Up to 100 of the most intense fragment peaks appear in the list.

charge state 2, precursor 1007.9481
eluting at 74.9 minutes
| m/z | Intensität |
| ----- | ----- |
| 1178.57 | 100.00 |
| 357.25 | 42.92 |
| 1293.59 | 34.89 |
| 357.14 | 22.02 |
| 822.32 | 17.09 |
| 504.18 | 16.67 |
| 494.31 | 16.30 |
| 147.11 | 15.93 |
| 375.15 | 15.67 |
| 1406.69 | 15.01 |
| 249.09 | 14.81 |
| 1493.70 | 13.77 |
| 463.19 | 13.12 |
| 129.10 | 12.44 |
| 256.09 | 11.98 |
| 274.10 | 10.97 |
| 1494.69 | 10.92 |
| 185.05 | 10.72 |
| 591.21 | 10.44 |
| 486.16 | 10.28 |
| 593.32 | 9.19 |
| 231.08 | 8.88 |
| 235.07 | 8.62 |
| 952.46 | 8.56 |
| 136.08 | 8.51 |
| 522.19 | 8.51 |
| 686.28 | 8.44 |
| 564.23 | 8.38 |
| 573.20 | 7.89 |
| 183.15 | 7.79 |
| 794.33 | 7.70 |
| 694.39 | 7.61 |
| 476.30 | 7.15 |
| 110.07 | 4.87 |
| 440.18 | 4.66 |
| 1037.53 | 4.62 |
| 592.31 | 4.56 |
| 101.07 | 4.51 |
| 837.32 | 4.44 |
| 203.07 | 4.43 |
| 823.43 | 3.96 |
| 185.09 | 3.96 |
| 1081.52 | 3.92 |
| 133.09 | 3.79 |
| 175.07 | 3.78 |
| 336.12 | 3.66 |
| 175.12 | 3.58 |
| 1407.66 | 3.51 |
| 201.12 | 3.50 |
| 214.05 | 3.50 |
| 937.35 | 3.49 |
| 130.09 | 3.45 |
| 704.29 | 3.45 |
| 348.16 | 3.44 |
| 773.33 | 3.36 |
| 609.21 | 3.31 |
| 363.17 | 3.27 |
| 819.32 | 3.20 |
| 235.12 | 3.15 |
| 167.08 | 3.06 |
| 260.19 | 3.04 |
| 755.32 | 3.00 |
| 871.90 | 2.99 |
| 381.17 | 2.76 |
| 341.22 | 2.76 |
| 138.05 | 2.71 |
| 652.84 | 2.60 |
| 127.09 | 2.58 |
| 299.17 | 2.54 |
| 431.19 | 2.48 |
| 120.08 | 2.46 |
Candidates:
1. DSATM[+15.9949]SLDPEEEAEHPIK, probability 99%
Calculated mass: 2013.8837 Da | Matched intensity: 74% | Cleavages seen: 15 of 17 | Observed mass: 2013.882 Da | Order taken from the database: D1-S2, A13-E14
Identified fragments: 110.07 (immonium H), 129.10 (y1-18), 130.09 (y1-17), 147.11 (y1), 175.07 (a2), 185.05 (b2-18), 201.12 (int. SL), 203.07 (b2), 231.08 (int. TM[+15.9949]-18), 235.07 (int. M[+15.9949]S), 235.12 (int. HP), 249.09 (int. TM[+15.9949]), 256.09 (b3-18), 260.19 (y2), 274.10 (b3), 336.12 (int. TM[+15.9949]S), 348.16 (int. M[+15.9949]SL), 357.14 (b4-18), 357.25 (y3), 375.15 (b4), 463.19 (int. M[+15.9949]SLD), 476.30 (y4-18), 494.31 (y4), 504.18 (b5-18), 522.19 (b5), 591.21 (b6-18), 609.21 (b6), 694.39 (y6), 704.29 (b7-18), 773.33 (b8-64), 819.32 (b8-18), 823.43 (y7), 837.32 (b8), 952.46 (y8), 1081.52 (y9), 1178.57 (y10), 1293.59 (y11), 1406.69 (y12), 1493.70 (y13)

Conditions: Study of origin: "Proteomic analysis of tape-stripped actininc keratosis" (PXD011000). The sample was taken from Homo sapiens. Recorded for this sample: material: skin stratum corneum (tape strip); clinical group: normal skin. Digestion protease: trypsin. MS2 spectra: HCD, acquired on Q Exactive.